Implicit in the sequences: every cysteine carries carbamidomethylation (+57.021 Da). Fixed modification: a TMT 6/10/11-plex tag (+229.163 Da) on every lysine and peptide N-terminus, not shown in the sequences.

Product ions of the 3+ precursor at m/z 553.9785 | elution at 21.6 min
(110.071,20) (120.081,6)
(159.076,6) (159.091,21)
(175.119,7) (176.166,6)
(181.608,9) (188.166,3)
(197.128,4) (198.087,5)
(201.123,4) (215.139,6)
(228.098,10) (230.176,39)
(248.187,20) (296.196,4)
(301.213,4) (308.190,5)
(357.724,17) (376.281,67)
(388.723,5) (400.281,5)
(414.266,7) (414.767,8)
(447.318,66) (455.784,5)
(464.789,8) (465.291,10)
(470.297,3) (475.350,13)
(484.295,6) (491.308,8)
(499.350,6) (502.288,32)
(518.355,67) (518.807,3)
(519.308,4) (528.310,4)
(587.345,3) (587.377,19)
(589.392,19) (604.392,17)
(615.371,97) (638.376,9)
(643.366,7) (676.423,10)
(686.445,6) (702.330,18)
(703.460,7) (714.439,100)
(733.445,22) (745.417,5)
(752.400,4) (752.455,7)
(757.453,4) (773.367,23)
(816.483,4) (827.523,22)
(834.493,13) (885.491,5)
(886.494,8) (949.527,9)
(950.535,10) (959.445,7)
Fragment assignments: 376.281 = y1 | 491.308 = y2 | 638.376 = y3 | 643.366 = b4 | 885.491 = b6 | 110.071 = immonium H | 120.081 = immonium F
Shortlist: {"DIQGLEHFDK": "90%"}
Formula: C69[13C]8H120N16[15N]2O22 | Error: +6.2 ppm | Matched intensity: 12% | Species: Escherichia coli | Measured neutral mass: 1658.914 Da | Residues whose order the peaks leave open: D1-G4, L5-E6
Probably co-isolated: SAGGIVLTGSAAAK, 3+, precursor 554.34. Ions: 447.318 = y2 | 502.288 = b4 | 518.355 = y3 | 589.392 = y4 | 615.371 = b5 | 676.423 = y5 | 714.439 = b6 | 733.445 = y6 | 827.523 = b7 | 834.493 = y7

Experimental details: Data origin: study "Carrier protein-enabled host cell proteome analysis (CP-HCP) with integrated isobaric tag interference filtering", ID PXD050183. Material from Escherichia coli was analysed. The sample: strain: DH5-alpha; material: cell lysate digest; medium: LB broth. The protease used was trypsin. Acquisition: HCD on Orbitrap Fusion.